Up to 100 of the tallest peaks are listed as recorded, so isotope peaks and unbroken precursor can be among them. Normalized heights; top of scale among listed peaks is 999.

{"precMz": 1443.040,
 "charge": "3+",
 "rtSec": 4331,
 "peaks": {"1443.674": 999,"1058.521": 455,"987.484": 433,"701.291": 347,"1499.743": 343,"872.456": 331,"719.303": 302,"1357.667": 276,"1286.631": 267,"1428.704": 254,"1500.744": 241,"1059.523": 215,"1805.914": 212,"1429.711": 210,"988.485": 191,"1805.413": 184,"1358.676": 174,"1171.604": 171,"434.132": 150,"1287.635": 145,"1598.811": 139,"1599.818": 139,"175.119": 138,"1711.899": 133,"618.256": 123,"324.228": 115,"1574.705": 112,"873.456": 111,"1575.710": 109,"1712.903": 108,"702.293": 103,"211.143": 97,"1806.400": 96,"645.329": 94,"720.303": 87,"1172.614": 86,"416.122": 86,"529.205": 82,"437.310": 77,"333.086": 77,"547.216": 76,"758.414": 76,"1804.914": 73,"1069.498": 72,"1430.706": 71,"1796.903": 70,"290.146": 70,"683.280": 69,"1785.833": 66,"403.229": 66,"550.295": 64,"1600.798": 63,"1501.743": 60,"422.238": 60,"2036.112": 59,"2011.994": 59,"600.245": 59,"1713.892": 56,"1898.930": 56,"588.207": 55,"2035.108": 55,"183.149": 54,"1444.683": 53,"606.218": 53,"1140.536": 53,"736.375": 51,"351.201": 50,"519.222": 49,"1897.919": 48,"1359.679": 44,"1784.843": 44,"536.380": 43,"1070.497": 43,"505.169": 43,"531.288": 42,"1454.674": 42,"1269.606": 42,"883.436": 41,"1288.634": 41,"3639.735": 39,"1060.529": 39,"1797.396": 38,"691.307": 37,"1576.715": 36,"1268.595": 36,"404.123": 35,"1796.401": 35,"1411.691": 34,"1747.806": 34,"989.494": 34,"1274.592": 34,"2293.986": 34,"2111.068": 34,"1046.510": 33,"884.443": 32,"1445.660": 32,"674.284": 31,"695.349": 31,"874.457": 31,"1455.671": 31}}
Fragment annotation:
y1 +R 175.119
y2 +D 290.146
y3 +L 403.229
y4 +Q 531.288
y5 +N 645.329
y6 +L 758.414
y7 +N 872.456
y8 +N[Deamidated] 987.484
y9 +A 1058.521
y10 +I 1171.604
y11 +D 1286.631
y12 +A 1357.667
y13 +A 1428.704
y14 +A 1499.743
y15 +V 1598.811
y16 +L 1711.899
y19 +PLI 2035.108
y33++ 1804.914
b3 +C[Carbamidomethyl]GD 333.086
b4 +T 434.132
b5 +I 547.216
b6 +A 618.256
b7 +T 719.303
b11 1069.498
b12 +A 1140.536
b13 +Q 1268.595
b14 +W 1454.674
y11-NH3 1269.606
y13-NH3 1411.691
y33-NH3++ 1796.401
b4-H2O 416.122
b5-H2O 529.205
b6-H2O 600.245
b7-H2O 701.291
a5 519.222
a7 691.307
int PL-CO 183.149
int PL 211.143
int PLI 324.228
int PPGV 351.201
int PPGVA 422.238
int PLIL 437.310
int PLILV 536.380
int PPGVAQ 550.295
b7-H2O isotope 702.293
b7 isotope 720.303
y7 isotope 873.456
y7 2nd isotope 874.457
y8 isotope 988.485
y8 2nd isotope 989.494
y9 isotope 1059.523
y9 2nd isotope 1060.529
b11 isotope 1070.497
y10 isotope 1172.614
y11 isotope 1287.635
y11 2nd isotope 1288.634
y12 isotope 1358.676
y12 2nd isotope 1359.679
y13 isotope 1429.711
y13 2nd isotope 1430.706
b14 isotope 1455.671
y14 isotope 1500.744
y14 2nd isotope 1501.743
y15 isotope 1599.818
y16 isotope 1712.903
y16 2nd isotope 1713.892
y33-NH3++ isotope 1796.903
y33-NH3++ 2nd isotope 1797.396
y33++ isotope 1805.413
y33++ 2nd isotope 1805.914
y19 isotope 2036.112
Potential peptides:
  C[Carbamidomethyl]GDTIATPPGVAQWFYNNGNEPLILVAAADIAN[Deamidated]NLNQLDR [secure, 98%]
Molecular formula: C190H292N52O62S
Monoisotopic mass: 4326.1015 Da
Share of listed intensity explained: 78%
Bonds covered: 26 of 39
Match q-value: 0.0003
Order not shown by the fragments: C1-D3, P8-V11, F15-E21, P22-I24

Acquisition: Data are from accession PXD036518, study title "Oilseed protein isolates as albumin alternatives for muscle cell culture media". Experimental condition: organism: Brassica napus; material: rapeseed protein isolate; extract: alkaline extraction, acid precipitation, soluble at pH 7.2, ultrafiltration 3 kDa. Cleaved with trypsin. Instrument used: Orbitrap Exploris 480. Fragmentation used: HCD.